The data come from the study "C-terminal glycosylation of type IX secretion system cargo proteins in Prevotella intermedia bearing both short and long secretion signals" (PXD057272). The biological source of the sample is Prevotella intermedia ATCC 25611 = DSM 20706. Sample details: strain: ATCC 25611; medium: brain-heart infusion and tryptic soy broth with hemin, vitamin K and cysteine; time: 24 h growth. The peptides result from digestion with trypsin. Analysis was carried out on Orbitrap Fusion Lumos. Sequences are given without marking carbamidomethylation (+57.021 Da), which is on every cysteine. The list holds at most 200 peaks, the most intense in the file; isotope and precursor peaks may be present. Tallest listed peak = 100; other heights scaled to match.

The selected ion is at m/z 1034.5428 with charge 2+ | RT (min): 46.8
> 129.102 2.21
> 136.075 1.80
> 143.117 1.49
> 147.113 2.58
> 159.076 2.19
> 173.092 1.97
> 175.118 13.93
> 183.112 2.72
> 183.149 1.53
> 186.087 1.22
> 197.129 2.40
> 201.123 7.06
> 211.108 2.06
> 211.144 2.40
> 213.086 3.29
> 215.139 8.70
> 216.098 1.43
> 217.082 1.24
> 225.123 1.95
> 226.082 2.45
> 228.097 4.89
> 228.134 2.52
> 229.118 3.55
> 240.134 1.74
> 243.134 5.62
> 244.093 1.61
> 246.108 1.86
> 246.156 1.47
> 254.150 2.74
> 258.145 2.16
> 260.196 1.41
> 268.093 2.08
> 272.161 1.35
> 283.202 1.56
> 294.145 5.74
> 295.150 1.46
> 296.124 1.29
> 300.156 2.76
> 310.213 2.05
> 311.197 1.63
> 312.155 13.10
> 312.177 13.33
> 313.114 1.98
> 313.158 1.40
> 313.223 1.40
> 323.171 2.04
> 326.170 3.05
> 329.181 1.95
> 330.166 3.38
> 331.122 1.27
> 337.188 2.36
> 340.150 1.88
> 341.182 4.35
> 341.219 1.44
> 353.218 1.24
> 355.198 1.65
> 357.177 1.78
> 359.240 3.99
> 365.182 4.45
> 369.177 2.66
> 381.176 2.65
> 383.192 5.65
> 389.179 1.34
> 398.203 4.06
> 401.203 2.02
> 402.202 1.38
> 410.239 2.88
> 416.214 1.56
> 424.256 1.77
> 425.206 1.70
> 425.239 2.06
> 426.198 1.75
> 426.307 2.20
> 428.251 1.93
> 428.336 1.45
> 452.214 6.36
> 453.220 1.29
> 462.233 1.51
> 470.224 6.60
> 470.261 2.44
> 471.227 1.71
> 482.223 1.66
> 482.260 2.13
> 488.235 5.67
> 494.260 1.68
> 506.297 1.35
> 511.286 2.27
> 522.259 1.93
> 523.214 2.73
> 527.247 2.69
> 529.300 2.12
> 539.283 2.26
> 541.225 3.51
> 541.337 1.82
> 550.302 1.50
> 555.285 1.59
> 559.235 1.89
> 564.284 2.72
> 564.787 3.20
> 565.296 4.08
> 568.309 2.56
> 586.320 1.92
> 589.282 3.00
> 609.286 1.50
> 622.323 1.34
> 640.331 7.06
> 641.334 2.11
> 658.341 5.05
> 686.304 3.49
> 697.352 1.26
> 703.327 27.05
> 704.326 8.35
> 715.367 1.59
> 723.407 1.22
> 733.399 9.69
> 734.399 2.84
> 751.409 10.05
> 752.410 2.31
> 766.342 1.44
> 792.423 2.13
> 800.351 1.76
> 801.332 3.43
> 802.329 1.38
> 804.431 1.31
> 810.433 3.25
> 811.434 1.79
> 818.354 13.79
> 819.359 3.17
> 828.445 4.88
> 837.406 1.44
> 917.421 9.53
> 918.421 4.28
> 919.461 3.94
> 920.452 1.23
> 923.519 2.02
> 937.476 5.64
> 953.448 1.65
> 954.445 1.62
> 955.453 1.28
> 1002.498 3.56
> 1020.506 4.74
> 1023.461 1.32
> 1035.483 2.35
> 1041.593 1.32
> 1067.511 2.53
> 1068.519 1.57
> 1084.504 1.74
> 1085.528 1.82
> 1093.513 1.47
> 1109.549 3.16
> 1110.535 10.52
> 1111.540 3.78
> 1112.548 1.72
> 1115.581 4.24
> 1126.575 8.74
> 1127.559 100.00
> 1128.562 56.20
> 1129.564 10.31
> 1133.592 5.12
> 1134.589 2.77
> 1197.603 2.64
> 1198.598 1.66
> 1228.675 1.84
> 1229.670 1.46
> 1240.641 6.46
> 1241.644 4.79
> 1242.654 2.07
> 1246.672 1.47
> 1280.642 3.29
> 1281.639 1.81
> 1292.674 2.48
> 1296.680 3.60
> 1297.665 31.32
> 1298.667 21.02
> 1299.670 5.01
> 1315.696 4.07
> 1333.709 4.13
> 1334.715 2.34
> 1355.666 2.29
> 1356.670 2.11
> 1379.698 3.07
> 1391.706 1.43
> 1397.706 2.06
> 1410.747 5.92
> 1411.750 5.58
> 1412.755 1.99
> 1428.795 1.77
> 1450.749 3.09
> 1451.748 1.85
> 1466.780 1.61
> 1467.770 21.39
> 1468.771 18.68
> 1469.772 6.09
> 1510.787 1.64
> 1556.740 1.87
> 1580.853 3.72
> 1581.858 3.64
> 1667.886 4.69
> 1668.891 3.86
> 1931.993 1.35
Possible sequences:
- EISASLGLGIPIVN[Deamidated]NYNHR: 99%
Modified residues: deamidation on N14 | Theoretical neutral mass: 2067.0749 Da | Precursor error: -1.9 ppm | Bonds covered: 15 of 18 | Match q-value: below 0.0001 | Residues whose order the peaks leave open: E1-I2, P11-I12, Y16-N17
Fragment annotation: 136.075 imm(Y), 159.076 internal-SA, 175.118 y1, 183.112 internal-IS-H2O, 183.149 internal-IP-CO, 201.123 internal-IS, 211.144 internal-IP, 215.139 a2, 225.123 b2-H2O, 228.097 internal-SAS-H2O, 228.134 internal-GLG, 240.134 internal-SLG-H2O, 243.134 b2, 246.108 internal-SAS, 254.150 internal-ISA-H2O, 258.145 internal-SLG, 272.161 internal-ISA, 310.213 internal-PIV, 312.155 b3-H2O, 312.177 y2, 313.158 b3-H2O 13C, 329.181 internal-ASLG, 330.166 b3, 341.219 internal-LGLG, 383.192 b4-H2O, 401.203 b4, 425.239 internal-PIVN[Deamidated], 470.224 b5-H2O, 471.227 b5-H2O 13C, 488.235 b5, 539.283 internal-PIVN[Deamidated]N, 564.284 y9(2+), 564.787 y9(2+) 13C, 589.282 y4, 640.331 b7-H2O, 641.334 b7-H2O 13C, 658.341 b7, 686.304 y5-NH3, 703.327 y5, 704.326 y5 13C, 801.332 y6-NH3, 802.329 y6-NH3 13C, 810.433 b9-H2O, 811.434 b9-H2O 13C, 818.354 y6, 819.359 y6 13C, 828.445 b9, 917.421 y7, 918.421 y7 13C, 923.519 b10-H2O, 1110.535 y9-NH3, 1111.540 y9-NH3 13C, 1112.548 y9-NH3 13C2, 1127.559 y9, 1128.562 y9 13C, 1129.564 y9 13C2, 1240.641 y10, 1241.644 y10 13C, 1242.654 y10 13C2, 1280.642 y11-NH3, 1281.639 y11-NH3 13C, 1297.665 y11, 1298.667 y11 13C, 1299.670 y11 13C2, 1410.747 y12, 1411.750 y12 13C, 1412.755 y12 13C2, 1450.749 y13-NH3, 1451.748 y13-NH3 13C, 1467.770 y13, 1468.771 y13 13C, 1469.772 y13 13C2, 1580.853 y14, 1581.858 y14 13C, 1667.886 y15, 1668.891 y15 13C